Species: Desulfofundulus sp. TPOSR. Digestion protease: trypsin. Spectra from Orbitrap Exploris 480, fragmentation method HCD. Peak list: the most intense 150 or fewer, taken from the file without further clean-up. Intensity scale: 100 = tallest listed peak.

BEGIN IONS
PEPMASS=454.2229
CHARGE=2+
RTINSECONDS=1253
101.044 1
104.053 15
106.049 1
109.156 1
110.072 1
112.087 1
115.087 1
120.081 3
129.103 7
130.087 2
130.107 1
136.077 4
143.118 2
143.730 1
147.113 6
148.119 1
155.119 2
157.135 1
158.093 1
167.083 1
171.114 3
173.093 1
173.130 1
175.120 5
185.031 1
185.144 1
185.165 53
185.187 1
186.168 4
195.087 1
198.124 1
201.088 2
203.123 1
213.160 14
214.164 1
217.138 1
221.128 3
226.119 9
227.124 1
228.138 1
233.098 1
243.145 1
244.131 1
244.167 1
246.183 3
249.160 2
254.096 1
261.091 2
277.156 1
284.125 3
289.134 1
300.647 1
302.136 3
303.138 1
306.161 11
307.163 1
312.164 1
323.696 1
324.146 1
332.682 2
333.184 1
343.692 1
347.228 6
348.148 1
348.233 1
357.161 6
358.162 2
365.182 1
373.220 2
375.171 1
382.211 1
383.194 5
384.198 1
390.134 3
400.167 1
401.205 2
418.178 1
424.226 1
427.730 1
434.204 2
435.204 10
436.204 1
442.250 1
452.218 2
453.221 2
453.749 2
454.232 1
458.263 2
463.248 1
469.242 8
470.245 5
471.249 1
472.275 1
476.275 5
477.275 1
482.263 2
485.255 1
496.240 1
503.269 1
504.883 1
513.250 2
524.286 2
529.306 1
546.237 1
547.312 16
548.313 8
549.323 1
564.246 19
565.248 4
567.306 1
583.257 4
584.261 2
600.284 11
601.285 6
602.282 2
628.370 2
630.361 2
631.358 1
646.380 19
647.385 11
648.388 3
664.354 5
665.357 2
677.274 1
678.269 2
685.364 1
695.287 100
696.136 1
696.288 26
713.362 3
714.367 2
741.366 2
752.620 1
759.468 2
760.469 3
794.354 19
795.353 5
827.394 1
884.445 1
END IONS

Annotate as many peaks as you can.
y_5 at 695.287, a_2 at 185.165, y_5 iso1 at 696.288, y_4 at 564.246, y_6 at 794.354, immonium M at 104.053, b_2 at 213.160, y_2 at 306.161, y_3 at 435.204, y_1 at 175.120, y_6 iso1 at 795.353, y_4 iso1 at 565.248, a_2 iso1 at 186.168, int(MEE) at 390.134, int(ME) at 261.091, y_5 2+ at 348.148, y_1-NH3 at 158.093, b_2 iso1 at 214.164, int(ME-CO) at 233.098, y_3 iso1 at 436.204, y_2-NH3 at 289.134, y_3-NH3 at 418.178, y_2 iso1 at 307.163, y_5-H2O at 677.274, y_4-H2O at 546.237, immonium R-NH3 at 112.087

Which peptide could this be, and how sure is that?
LVMEEMR
Assignment confidence: 0.99
Runners-up: none found

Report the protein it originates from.
DNA repair protein RadC (radC, A0A6N7IN05, Desulfofundulus thermobenzoicus), residues 126 to 132; the same sequence is also encoded elsewhere (other genes: 1).

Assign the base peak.
m/z 695.287 is assigned as y_5, that is, the last 5 residues (MEEMR), charge 1+.

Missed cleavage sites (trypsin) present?
No missed cleavages.

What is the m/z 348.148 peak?
Ion y_5 2+ is the peak at m/z 348.148: the last 5 residues (MEEMR), charge 2+.